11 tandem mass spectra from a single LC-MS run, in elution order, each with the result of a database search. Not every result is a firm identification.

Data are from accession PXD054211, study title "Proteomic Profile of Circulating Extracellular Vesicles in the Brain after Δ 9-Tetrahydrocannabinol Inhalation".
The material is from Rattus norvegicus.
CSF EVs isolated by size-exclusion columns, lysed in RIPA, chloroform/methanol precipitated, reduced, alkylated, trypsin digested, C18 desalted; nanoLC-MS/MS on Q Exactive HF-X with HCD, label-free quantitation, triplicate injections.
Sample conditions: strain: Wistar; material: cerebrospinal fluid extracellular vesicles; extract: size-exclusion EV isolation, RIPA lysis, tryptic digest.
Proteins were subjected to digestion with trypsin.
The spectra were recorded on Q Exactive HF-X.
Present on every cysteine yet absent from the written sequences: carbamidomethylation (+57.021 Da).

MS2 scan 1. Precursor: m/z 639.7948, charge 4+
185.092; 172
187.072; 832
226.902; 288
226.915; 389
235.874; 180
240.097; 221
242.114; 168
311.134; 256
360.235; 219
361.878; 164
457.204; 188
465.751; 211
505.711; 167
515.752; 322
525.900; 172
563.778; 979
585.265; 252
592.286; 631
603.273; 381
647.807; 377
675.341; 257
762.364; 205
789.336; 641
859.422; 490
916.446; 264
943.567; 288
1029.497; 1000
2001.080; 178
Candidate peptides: none found
Observed mass: 2555.150 Da

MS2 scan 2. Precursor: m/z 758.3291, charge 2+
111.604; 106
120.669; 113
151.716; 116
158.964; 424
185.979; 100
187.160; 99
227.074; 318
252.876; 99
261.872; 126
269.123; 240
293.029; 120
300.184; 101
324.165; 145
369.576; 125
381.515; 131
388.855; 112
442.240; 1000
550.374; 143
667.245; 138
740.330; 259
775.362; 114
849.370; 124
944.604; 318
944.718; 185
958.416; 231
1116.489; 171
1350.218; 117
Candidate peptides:
  NGPMGTSGSP(+15.99)GDP(+15.99)GPR, very low
Observed mass: 1514.644 Da
Peak identities: 442.240 is y4, 958.416 is y10, 1116.489 is y12, 269.123 is b3

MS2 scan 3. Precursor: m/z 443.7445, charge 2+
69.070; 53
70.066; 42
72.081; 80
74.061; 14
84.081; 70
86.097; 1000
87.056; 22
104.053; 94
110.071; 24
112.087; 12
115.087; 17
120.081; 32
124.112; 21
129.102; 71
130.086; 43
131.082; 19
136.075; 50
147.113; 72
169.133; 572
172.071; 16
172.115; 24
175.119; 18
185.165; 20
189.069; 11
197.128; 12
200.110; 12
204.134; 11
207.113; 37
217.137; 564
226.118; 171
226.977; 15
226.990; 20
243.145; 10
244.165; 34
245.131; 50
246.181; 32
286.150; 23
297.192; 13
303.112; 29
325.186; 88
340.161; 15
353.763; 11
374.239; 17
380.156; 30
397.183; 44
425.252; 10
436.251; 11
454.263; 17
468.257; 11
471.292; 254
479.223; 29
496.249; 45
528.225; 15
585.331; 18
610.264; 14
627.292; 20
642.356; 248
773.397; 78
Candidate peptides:
  IMGNPQVK, very high
Bonds covered: 7 of 7
Observed mass: 885.474 Da
Specificity: one end was not made by the enzyme
Stretches of unproven order: none
Peak identities: 147.113 is y1, 246.181 is y2, 374.239 is y3, 471.292 is y4, 585.331 is y5, 642.356 is y6, 773.397 is y7, 245.131 is b2, 129.102 is y1-H2O, 130.086 is y1-NH3, 454.263 is y4-NH3, 217.137 is a2, 172.071 is internal GN, 189.069 is internal MG, 226.118 is internal PQ, 303.112 is internal MGN, 325.186 is internal PQV, 340.161 is internal NPQ, 397.183 is internal GNPQ, 70.066 is imm(P), 72.081 is imm(V), 84.081 is imm(K-NH3), 86.097 is imm(L/I), 87.056 is imm(N), 104.053 is imm(M)

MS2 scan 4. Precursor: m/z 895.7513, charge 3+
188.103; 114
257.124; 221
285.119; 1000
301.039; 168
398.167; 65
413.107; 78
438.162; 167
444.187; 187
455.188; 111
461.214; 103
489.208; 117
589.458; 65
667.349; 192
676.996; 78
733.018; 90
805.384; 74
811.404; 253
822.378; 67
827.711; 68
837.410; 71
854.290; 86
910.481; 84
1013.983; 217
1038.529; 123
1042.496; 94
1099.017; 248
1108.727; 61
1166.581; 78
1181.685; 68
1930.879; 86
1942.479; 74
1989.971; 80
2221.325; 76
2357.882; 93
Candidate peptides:
  GFP(+15.99)GNP(+15.99)GPP(+15.99)GSP(+15.99)GAAGHQGAVGSP(+15.99)GPAGPR, very low
Observed mass: 2684.232 Da
Peak identities: 667.349 is y7, 811.404 is y9, 1038.529 is y12, 1166.581 is y13, 1013.983 is y23++, 1042.496 is y24++, 1099.017 is y25++, 489.208 is b5, 461.214 is a5, 257.124 is internal QGA, 285.119 is internal P(+15.99)GN, 398.167 is internal P(+15.99)GNP(+15.99), 455.188 is internal P(+15.99)GNP(+15.99)G

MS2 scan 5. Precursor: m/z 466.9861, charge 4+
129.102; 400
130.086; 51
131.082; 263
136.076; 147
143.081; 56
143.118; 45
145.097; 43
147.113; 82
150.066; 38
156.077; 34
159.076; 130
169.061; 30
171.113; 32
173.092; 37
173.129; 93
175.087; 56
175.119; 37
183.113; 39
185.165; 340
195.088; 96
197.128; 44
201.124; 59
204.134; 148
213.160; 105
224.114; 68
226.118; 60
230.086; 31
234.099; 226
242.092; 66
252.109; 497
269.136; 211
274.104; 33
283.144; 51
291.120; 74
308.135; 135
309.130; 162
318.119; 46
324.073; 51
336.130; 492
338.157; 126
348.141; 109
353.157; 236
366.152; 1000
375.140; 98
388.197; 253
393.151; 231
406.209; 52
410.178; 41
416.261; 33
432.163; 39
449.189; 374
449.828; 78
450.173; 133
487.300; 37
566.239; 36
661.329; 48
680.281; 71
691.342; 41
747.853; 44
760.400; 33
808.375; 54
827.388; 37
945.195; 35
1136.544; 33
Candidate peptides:
  VLSADDKTNIKNCW(+15.99)GK, low
Observed mass: 1863.915 Da
Peak identities: 147.113 is y1, 204.134 is y2, 406.209 is y3, 566.239 is y4, 680.281 is y5, 808.375 is y6, 1136.544 is y9, 747.853 is y12++, 213.160 is b2, 129.102 is y1-H2O, 130.086 is y1-NH3, 388.197 is y3-H2O, 185.165 is a2

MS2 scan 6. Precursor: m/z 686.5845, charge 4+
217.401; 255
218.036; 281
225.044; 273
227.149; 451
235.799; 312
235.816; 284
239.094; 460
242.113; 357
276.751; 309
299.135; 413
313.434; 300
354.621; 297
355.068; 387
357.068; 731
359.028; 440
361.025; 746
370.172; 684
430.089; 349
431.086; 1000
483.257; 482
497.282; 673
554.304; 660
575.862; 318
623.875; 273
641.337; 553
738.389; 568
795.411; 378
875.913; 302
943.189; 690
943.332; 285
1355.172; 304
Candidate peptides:
  GAP(+15.99)GAIGAP(+15.99)GPAGASGDRGEAGAAGPSGPAGPR, very low
Observed mass: 2742.309 Da
Peak identities: 497.282 is y5, 554.304 is y6, 641.337 is y7, 738.389 is y8, 795.411 is y9, 242.113 is b3, 299.135 is b4, 370.172 is b5, 483.257 is b6

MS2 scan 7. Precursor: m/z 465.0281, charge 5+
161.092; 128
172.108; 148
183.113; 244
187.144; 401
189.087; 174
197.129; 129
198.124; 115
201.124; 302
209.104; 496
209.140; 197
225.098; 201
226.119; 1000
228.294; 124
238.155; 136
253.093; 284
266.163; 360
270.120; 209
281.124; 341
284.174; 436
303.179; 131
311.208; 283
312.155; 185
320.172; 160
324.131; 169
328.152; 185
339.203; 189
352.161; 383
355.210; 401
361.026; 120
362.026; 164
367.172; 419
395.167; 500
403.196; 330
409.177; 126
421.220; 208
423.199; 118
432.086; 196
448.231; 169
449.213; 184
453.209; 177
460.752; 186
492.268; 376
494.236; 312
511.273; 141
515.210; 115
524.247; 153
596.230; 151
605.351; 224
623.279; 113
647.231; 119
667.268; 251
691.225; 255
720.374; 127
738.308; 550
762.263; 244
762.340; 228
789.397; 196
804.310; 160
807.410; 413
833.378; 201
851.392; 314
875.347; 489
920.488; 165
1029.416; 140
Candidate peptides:
  AADHVEDLPGALSTLSDLHAHK plus an aluminium ion in place of three protons (+23.958 Da), site not determined, high
Observed mass: 2320.104 Da
Peak identities: 284.174 is y2, 355.210 is y3, 492.268 is y4, 605.351 is y5, 303.179 is y5++, 720.374 is y6, 807.410 is y7, 920.488 is y8, 460.752 is y8++, 511.273 is y9++, 395.167 is b4, 494.236 is b5, 647.231 is b6, 762.263 is b7, 875.347 is b8, 1029.416 is b10, 515.210 is b10++, 266.163 is y2-H2O, 789.397 is y7-H2O, 367.172 is a4, 226.119 is internal PGA, 324.131 is internal ADH, 339.203 is internal LPGA, 352.161 is internal DHV, 423.199 is internal ADHV, 453.209 is internal SDLH

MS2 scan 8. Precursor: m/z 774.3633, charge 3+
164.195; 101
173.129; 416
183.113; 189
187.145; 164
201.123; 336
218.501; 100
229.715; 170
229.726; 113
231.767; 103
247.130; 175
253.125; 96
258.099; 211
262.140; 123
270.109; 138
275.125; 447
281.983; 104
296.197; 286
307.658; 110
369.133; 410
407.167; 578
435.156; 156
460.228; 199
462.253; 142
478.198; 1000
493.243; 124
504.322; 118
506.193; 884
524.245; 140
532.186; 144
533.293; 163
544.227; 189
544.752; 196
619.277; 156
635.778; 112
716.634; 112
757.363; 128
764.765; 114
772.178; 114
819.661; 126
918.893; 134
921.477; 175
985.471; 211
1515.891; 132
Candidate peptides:
  VTLACHHPGDFTPAM(+15.99)HASLDK, low
  VTLACHHPGDFTP(+15.99)AMHASLDK, very low
Too few site-determining ions to place the modification firmly.
Observed mass: 2320.068 Da
Peak identities (top candidate): 262.140 is y2, 462.253 is y4, 533.293 is y5, 985.471 is y9, 493.243 is y9++, 201.123 is b2, 544.752 is b10++, 921.477 is y9-CH4SO, 183.113 is b2-H2O, 296.197 is b3-H2O, 173.129 is a2, 270.109 is internal PGD, 369.133 is internal ACH, 407.167 is internal HPGD, 435.156 is internal CHH, 506.193 is internal ACHH

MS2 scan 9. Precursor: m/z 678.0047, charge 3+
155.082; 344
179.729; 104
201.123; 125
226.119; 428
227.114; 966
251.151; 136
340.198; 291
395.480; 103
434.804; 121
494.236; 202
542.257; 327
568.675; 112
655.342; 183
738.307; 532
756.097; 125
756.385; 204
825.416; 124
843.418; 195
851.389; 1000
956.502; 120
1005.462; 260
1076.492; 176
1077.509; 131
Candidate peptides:
  AADHVEDLPGALSTLSDLHA, very high
Bonds covered: 11 of 19
Observed mass: 2030.992 Da
Specificity: one end was not made by the enzyme
Stretches of unproven order: A1-V5, E6-D7, P9-G10, S16-D17, H19-A20
Peak identities: 227.114 is y2, 340.198 is y3, 542.257 is y5, 655.342 is y6, 756.385 is y7, 843.418 is y8, 956.502 is y9, 494.236 is b5, 738.307 is b7, 851.389 is b8, 1005.462 is b10, 1076.492 is b11, 825.416 is y8-H2O, 155.082 is internal PG, 201.123 is internal LS, 226.119 is internal PGA, 251.151 is internal LH

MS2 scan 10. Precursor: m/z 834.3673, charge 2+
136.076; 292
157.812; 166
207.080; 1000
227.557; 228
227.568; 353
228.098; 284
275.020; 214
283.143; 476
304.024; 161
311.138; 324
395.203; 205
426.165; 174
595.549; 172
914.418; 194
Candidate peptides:
  YFDSFGDLSSASAIMG, low
Observed mass: 1666.720 Da
Peak identities: 207.080 is y2, 311.138 is b2, 426.165 is b3, 283.143 is a2, 136.076 is imm(Y)

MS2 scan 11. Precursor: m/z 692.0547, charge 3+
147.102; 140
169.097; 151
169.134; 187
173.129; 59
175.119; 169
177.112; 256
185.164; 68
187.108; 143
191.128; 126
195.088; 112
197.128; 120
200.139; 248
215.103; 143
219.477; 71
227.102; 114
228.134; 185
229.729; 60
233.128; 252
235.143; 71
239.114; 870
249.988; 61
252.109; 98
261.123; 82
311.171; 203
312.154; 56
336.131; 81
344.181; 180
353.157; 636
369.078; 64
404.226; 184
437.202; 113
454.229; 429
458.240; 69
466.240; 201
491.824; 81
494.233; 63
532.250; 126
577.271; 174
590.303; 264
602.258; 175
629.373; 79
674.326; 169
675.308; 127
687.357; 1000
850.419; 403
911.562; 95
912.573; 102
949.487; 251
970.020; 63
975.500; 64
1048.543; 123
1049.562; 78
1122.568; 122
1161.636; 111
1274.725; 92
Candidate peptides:
  IGGETLGRLLIVYPWTQR selected as M+2, low
  LGGETLGRLLIVYPWTQR selected as M+2, low
The I/L forms fit the peaks equally well.
Observed mass: 2073.142 Da (M+2 peak)
Peak identities (top candidate): 175.119 is y1, 404.226 is y3, 590.303 is y4, 687.357 is y5, 344.181 is y5++, 850.419 is y6, 949.487 is y7, 228.134 is b3, 466.240 is y7-H2O++, 200.139 is a3